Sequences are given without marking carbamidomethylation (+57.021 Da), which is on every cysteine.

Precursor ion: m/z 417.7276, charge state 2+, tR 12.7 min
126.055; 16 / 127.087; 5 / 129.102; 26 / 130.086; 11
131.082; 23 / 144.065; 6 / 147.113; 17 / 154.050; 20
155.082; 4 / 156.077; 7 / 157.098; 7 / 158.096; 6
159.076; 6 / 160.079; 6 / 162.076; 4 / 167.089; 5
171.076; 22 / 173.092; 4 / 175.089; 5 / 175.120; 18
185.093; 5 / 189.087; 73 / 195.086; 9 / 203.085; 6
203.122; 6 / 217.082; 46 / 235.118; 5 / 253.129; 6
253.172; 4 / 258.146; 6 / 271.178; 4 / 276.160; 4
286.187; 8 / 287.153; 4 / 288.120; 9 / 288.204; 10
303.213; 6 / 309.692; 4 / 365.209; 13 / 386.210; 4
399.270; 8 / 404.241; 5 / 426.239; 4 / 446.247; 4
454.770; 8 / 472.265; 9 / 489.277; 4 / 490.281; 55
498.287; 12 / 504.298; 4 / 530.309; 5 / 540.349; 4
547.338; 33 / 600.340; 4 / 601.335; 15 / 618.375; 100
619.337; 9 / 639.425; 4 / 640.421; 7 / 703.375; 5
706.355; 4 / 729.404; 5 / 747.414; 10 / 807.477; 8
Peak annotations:
ion	m/z
y5	618.375
a2	189.087
b2	217.082
y4	547.338
y1-H2O	129.102
y1	147.113
y6-H2O++	365.209
y1-NH3	130.086
y6	747.414
b3	288.120
y3-NH3	399.270
y2-NH3	286.187
y2	303.213
internal AM	203.085
internal AM-CO	175.089
y4-NH3	530.309
y6-H2O	729.404
y5++	309.692
Top hit: SEAMLRK
Probability: 95%
PTMs: none | Intensity explained: 50% | Cleavages seen: 5 of 6 | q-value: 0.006 | Measured neutral mass: 833.441 Da | Order not shown by the fragments: M4-L5

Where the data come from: Material from Mus musculus was analysed. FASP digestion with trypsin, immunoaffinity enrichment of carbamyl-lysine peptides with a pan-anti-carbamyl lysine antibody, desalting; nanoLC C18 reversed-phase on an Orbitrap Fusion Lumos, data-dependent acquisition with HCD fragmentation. Peptides were produced with trypsin as the protease. Precursors were fragmented using HCD; instrument: Orbitrap Fusion Lumos.